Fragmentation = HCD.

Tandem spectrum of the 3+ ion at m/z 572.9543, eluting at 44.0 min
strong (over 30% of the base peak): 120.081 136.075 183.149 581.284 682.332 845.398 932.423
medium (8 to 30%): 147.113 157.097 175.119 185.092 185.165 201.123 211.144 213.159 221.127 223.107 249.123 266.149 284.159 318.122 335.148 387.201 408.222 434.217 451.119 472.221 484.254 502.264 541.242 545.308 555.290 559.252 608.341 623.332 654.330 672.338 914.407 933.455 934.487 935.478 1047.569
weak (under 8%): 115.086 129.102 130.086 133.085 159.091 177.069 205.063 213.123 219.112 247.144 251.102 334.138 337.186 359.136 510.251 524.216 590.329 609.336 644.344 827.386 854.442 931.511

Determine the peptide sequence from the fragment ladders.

The precursor appears at m/z 572.9543 with charge 3+; its neutral mass is 1715.841 Da.

y ions read from the C-terminal end; the starting point is water plus a proton (19.018):
y1 175.119: +156.101 = R
y2 335.148: +160.029 = C(+57.02)
y3 434.217: +99.069 = V
y4 581.284: +147.067 = F
y5 682.332: +101.048 = T
y6 845.398: +163.066 = Y
y7 932.423: +87.025 = S
Delta (MH+ - last y): 784.43 = an unresolved gap

b-ion ladder, read starting at the N-terminus, from a single proton (1.007):
b2 205.063: +204.056 = perhaps G + M(+15.99) (order unknown)
b4 359.136: +154.073 = perhaps G + P (order unknown)
b5 472.221: +113.085 = L/I
b6 559.252: +87.031 = S
b7 672.338: +113.086 = L/I

From b 672.338, y 932.423 and the neutral mass: 113.09 = L/I

Combined: [204.056 Da][154.073 Da]LSLLSYTFVC[Carbamidomethyl]R. These steps give only the mass of each gap. Mass does not tell L from I, so L stands for either.

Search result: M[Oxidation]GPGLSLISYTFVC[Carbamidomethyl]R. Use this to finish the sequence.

204.056: M[Oxidation]G, 204.057 by calculation
154.073: PG, 154.074 by calculation
Peptide mass: 1715.837 Da (calculated).

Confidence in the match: secure
Ion assignments: y1 at 175.119, y2 at 335.148, y3 at 434.217, y4 at 581.284, y5 at 682.332, y6 at 845.398, y7 at 932.423, b2 at 205.063, b4 at 359.136, b5 at 472.221, b6 at 559.252, b7 at 672.338, y2-NH3 at 318.122, y6-H2O at 827.386, y7-H2O at 914.407, b5-CH4SO at 408.222, b6-H2O at 541.242, b7-CH4SO at 608.341, b7-H2O at 654.330, b9-H2O at 854.442, a2 at 177.069, a7 at 644.344, int. LS at 201.123, int. TF-CO at 221.127, int. SY-CO at 223.107, int. FV at 247.144, int. TF at 249.123, int. SY at 251.102, F immonium at 120.081, Y immonium at 136.075